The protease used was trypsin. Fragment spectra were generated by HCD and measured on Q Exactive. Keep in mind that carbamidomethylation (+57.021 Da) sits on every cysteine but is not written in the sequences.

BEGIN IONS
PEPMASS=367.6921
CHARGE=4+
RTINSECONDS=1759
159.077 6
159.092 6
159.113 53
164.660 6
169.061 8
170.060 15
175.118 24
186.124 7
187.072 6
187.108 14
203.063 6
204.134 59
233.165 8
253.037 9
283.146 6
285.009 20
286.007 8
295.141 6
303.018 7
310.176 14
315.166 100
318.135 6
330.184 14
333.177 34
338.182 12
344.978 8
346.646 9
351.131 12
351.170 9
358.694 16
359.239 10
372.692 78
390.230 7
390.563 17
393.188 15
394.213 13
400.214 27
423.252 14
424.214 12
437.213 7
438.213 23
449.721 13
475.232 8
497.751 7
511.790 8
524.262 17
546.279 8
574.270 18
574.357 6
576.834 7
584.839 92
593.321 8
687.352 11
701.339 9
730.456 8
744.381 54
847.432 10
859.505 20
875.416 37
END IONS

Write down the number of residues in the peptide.
It contains 13 residues.

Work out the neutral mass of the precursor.
In daltons, 1466.739, from (m/z − 1.00728) × 4.

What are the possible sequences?
ADLHHLGMFLEGK
Reliability: near certain

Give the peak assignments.
y3-H2O+ = 315.166, b7++ = 372.692, y2+ = 204.134, b7+ = 744.381, b8+ = 875.416, y3+ = 333.177, b8++ = 438.213, b5+ = 574.270, y2-NH3+ = 187.108, b6+ = 687.352, y5+ = 593.321, a5+ = 546.279, b2-H2O+ = 169.061, b4+ = 437.213, y2-H2O+ = 186.124, a2+ = 159.077, b2+ = 187.072

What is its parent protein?
Protein argonaute 1-like (LOC104220986, A0A1U7W6I0, Nicotiana sylvestris), residues 343 to 355; the same sequence is also encoded elsewhere (other genes: 3).

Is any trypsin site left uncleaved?
No, none.

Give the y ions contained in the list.
y2, y3 and y5.

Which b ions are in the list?
b2, b4, b5, b6, b7 and b8.